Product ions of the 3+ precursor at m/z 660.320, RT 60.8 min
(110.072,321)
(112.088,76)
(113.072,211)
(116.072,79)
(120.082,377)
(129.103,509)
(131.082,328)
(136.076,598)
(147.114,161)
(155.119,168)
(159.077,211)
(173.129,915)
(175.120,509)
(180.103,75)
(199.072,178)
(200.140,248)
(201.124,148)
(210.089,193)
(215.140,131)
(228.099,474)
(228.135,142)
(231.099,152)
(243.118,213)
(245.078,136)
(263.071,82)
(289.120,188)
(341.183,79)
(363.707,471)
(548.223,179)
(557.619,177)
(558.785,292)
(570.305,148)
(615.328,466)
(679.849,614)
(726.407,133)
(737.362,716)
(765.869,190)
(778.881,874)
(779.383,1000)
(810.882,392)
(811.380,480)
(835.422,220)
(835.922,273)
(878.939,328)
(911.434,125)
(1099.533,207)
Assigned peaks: y1 (175.120) | y4 (570.305) | y5 (726.407) | y5^2 (363.707) | y8^2 (558.785) | y9^2 (615.328) | y10^2 (679.849) | y11^2 (737.362) | y12^2 (810.882) | b2 (159.077) | y8-NH3 (1099.533) | y12-CH4SO^2 (778.881) | b3-H2O (228.099) | b4-H2O (341.183) | a2 (131.082) | immonium R-NH3 (112.088) | immonium F (120.082) | y12-CH4SO^2+i (779.383) | y12^2+i (811.380)
Sequence: ASSIM(+15.99)DELFQDRFFTR - high, 99%
Mods: oxidation on M5 | Formula: C87H131N23O28S | Share of listed intensity explained: 55% | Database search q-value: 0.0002 | Species: Equus caballus

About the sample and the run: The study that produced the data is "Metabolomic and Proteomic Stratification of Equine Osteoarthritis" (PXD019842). Species: Equus caballus. Experimental condition: material: synovial fluid; extract: ProteoMiner depleted. The proteins were cleaved with trypsin. The mass spectrometer was Q Exactive.